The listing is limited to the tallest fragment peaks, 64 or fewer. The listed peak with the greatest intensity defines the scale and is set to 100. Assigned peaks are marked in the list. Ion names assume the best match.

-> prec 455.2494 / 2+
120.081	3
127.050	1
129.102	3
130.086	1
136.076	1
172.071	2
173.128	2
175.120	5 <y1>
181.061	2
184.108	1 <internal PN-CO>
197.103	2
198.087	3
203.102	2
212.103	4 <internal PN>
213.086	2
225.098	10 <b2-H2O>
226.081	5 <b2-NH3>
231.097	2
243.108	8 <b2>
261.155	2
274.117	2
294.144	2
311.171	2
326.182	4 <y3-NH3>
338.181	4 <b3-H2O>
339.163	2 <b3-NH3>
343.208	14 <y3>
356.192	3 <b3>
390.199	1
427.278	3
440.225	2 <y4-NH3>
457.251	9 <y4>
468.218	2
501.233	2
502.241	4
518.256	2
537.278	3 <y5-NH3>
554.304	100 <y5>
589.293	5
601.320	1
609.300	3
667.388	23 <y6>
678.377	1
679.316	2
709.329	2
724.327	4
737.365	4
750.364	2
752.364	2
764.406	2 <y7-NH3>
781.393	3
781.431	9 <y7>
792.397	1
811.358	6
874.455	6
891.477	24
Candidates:
  QNLPNPAR [high]
Modifications: none
Molecular formula: C38H64N14O12
Precursor mass error: +1.6 ppm
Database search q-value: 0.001

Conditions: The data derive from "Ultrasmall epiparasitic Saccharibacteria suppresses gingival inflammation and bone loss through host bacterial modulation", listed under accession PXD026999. Species of origin: Schaalia odontolytica. Experimental condition: material: cell wall; medium: brain heart infusion (BHI) broth; time: 24 h growth; extract: mutanolysin-released cell wall proteins. Digestion: trypsin. Note that the instrument was Orbitrap Fusion.